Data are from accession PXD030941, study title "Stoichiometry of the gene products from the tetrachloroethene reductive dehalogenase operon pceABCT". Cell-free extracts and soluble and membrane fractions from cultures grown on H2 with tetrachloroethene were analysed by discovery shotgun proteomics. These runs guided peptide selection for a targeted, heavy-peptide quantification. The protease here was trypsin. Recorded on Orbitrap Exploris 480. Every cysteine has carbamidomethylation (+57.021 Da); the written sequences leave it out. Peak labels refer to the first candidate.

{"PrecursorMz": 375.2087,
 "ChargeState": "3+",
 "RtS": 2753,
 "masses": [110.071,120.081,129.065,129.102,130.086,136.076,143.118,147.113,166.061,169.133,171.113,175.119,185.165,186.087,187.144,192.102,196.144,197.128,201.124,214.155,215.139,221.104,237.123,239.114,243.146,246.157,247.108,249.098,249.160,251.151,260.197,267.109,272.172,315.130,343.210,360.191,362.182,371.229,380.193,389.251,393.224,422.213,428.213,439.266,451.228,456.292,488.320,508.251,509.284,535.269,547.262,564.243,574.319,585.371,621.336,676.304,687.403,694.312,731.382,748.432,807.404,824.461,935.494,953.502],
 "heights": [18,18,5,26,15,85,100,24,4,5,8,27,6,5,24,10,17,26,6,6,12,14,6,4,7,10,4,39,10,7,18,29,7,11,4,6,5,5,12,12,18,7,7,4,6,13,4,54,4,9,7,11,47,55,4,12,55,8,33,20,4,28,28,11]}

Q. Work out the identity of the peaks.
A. 110.071 -> Imm-H, 129.102 -> y1-H2O, 130.086 -> y1-NH3, 143.118 -> a2, 147.113 -> y1, 171.113 -> b2, 260.197 -> y2, 315.130 -> internal GQE, 362.182 -> internal IEH-H2O, 371.229 -> y3-H2O, 380.193 -> internal IEH, 428.213 -> internal IGQE, 574.319 -> y5, 687.403 -> y6, 824.461 -> y7, 935.494 -> y8-H2O, 953.502 -> y8

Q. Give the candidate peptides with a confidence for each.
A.
1. GIEHIGQELK (0.99)